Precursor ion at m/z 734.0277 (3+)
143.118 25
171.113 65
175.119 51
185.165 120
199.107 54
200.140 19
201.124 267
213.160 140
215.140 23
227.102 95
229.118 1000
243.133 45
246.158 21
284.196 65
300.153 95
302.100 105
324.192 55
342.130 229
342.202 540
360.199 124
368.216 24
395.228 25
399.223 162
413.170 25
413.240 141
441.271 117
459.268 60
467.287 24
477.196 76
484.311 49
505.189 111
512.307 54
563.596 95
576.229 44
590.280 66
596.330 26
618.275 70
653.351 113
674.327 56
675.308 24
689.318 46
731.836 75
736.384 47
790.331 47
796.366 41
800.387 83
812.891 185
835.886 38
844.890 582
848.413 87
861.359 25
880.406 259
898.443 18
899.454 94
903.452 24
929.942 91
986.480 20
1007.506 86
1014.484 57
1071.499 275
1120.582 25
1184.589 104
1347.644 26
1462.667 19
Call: VEIVAPEDYLGDVM[+15.9949]GHVNAR (99%)
Mods: oxidation on M14
Calculated monoisotopic mass: 2199.0630 Da
Mass error: -0.8 ppm
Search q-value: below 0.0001
Protein match: Elongation factor G (fusA, A0A3Q8C8L0)
Taxon: Liquorilactobacillus hordei
Neutral mass: 2199.061 Da
Order taken from the database: V1-E2
Marked peaks: 143.118 VA-CO internal | 171.113 VA internal | 175.119 y1 | 185.165 IV-CO internal | 199.107 PE-CO internal | 201.124 a2 | 213.160 IV internal | 215.140 EI-CO internal | 227.102 PE internal | 229.118 b2 | 243.133 EI internal | 246.158 y2 | 284.196 IVA internal | 324.192 b3-H2O | 342.130 PED internal | 342.202 b3 | 360.199 y3 | 413.170 APED internal | 413.240 EIVA internal | 441.271 b4 | 459.268 y4 | 484.311 a5 | 512.307 b5 | 596.330 y5 | 618.275 PEDYL internal | 653.351 y6 | 674.327 y12++ | 731.836 y13++ | 736.384 y7-CH4SO | 796.366 y14++ | 800.387 y7 | 812.891 y15-CH4SO++ | 835.886 y15-H2O++ | 844.890 y15++ | 848.413 y16-CH4SO++ | 880.406 y16++ | 899.454 y8 | 929.942 y17++ | 986.480 y18++ | 1007.506 y10-CH4SO | 1014.484 y9 | 1071.499 y10 | 1120.582 y11-CH4SO | 1184.589 y11 | 1347.644 y12 | 1462.667 y13

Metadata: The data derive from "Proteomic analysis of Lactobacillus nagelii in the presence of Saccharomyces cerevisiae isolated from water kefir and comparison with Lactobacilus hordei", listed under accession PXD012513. Conditions of this sample: organism: Liquorilactobacillus hordei; strain: TMW 1.1822; material: whole culture cells; treatment: none (single culture); time: 10 hour; medium: water kefir medium. Proteolysis was carried out with trypsin. The instrument was Q Exactive HF, and the fragmentation method was HCD.